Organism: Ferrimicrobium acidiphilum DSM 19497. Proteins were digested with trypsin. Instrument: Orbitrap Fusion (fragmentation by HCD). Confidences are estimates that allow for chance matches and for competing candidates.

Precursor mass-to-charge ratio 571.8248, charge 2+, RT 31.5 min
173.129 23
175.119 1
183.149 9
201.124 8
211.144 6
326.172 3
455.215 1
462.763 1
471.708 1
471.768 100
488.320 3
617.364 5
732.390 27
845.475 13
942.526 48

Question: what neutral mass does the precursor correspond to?
With 1.00728 as the proton mass, (m/z − 1.00728) × 2 = 1141.635 Da.

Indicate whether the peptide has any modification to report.
The answer is no.

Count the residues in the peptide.
10 amino acid residues.

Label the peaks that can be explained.
471.768 is y8 2+; 942.526 is y8; 732.390 is y6; 173.129 is a2; 845.475 is y7; 183.149 is PL-CO internal; 201.124 is b2; 211.144 is PL internal; 617.364 is y5; 488.320 is y4; 326.172 is PLD internal; 175.119 is y1; 462.763 is y8-H2O 2+; 455.215 is PLDE internal

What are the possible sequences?
TVPLDESLIR
Probability correct: 0.99
Competing matches: none

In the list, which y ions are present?
y1, y4, y5, y6, y7 and y8.

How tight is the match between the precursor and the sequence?
From the calculated m/z, 571.8244, an error of +0.7 ppm follows.

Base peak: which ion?
m/z 471.768 is assigned as y8 2+, that is, the last 8 residues (PLDESLIR), charge 2+.

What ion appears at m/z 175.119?
mz=175.119; ion=y1; description=the last residue (R), charge 1+